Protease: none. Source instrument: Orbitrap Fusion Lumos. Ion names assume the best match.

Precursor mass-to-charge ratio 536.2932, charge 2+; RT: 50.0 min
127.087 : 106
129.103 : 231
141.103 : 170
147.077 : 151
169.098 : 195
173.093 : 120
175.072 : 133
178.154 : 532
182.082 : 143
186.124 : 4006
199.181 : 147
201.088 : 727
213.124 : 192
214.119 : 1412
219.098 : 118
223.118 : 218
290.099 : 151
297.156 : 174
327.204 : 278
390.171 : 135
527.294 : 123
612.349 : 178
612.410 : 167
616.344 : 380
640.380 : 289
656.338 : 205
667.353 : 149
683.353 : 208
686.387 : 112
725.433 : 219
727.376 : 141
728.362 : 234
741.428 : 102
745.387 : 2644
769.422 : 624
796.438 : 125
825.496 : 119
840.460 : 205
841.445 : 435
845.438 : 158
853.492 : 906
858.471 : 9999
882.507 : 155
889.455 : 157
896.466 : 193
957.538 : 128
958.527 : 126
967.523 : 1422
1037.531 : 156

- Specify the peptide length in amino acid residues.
  It has 9 residues.

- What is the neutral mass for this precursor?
  1070.572 Da, obtained as 2 × (m/z − 1.00728).

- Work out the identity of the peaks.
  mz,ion
219.098,y2
616.344,y5
745.387,y6
858.471,y7
957.538,y8
214.119,b2
327.204,b3
612.349,b5
725.433,b6
853.492,b7
201.088,y2-18
727.376,y6-18
728.362,y6-17
840.460,y7-18
841.445,y7-17
186.124,a2
825.496,a7
527.294,precursor-18(2+)

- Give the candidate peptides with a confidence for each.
  NVIERLQEA (confidence 0.99)

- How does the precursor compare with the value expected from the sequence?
  The theoretical m/z is 536.2933, which gives an error of -0.2 ppm.